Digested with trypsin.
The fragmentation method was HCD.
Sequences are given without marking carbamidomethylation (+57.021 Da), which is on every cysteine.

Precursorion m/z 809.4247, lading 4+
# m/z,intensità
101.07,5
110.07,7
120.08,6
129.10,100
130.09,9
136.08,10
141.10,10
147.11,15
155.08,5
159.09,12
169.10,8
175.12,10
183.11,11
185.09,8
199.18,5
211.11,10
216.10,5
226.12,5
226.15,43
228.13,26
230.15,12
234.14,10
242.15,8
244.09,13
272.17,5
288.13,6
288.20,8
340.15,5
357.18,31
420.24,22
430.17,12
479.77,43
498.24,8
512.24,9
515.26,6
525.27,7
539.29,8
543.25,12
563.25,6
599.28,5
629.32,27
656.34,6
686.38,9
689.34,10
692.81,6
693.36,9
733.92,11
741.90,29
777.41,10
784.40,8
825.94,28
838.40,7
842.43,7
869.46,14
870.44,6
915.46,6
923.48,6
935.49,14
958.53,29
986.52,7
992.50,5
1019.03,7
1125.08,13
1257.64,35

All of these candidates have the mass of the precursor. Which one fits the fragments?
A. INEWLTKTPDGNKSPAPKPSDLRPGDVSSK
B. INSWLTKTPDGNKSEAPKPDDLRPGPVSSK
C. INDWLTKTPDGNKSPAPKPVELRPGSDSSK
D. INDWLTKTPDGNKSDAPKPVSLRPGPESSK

A
The matched b and y ions number 19 for A, 4 for B, 3 for C and 3 for D.

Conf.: confident, 99%
Annotation: 147.11 -> y1, 234.14 -> y2, 420.24 -> y4, 689.34 -> y7, 958.53 -> y9, 479.77 -> y9 2+, 1257.64 -> y12, 629.32 -> y12 2+, 741.90 -> y14 2+, 777.41 -> y15 2+, 825.94 -> y16 2+, 869.46 -> y17 2+, 1019.03 -> y20 2+, 1125.08 -> y22 2+, 228.13 -> b2, 357.18 -> b3, 543.25 -> b4, 656.34 -> b5, 986.52 -> b8, 129.10 -> y1-H2O, 130.09 -> y1-NH3, 288.13 -> y6-NH3 2+, 211.11 -> b2-NH3, 340.15 -> b3-NH3, 784.40 -> b14-NH3 2+, 515.26 -> a4, 141.10 -> internal PA-CO, 155.08 -> internal PG, 169.10 -> internal PA, 185.09 -> internal SP, 216.10 -> internal NE-CO, 226.15 -> internal PK, 230.15 -> internal TK, 244.09 -> internal NE, 430.17 -> internal NEW, 512.24 -> internal PDGNK, 525.27 -> internal PKPSD, 599.28 -> internal PDGNKS, 159.09 -> Imm-W